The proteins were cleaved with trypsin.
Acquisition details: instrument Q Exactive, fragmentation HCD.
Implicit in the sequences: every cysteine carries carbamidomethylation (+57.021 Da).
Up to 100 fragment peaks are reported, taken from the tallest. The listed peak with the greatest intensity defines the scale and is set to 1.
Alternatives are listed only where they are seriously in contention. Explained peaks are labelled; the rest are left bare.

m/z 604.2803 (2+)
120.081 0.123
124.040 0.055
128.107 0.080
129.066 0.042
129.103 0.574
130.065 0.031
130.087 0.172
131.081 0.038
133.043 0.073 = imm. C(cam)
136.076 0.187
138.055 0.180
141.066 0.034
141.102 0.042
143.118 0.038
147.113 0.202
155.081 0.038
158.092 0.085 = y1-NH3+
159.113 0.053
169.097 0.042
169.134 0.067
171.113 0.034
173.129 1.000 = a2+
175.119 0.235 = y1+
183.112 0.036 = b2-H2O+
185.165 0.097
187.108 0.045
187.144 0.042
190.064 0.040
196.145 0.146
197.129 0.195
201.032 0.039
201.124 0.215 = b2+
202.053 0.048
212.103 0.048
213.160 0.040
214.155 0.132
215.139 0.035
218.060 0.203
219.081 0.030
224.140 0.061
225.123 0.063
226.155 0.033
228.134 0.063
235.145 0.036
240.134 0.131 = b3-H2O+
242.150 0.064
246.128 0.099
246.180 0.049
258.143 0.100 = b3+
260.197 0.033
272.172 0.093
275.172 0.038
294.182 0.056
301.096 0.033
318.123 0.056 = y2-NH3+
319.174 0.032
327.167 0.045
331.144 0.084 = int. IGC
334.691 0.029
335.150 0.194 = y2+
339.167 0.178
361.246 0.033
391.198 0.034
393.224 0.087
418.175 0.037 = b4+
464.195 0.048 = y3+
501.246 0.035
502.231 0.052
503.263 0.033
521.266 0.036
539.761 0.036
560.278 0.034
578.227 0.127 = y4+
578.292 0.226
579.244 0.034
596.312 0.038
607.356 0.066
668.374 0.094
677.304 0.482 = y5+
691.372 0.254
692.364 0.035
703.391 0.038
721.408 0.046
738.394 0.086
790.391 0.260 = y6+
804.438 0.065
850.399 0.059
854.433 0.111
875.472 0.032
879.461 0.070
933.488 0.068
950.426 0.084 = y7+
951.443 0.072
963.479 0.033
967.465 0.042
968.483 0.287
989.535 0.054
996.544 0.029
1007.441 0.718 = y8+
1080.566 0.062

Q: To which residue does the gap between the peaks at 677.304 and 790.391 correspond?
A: The gap comes to 113.087. The residue that fits is leucine or isoleucine (L/I), residue mass 113.084.

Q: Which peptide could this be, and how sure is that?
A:
#1 SIGCIVNECR, 99%

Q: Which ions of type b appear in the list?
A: b2, b3 and b4.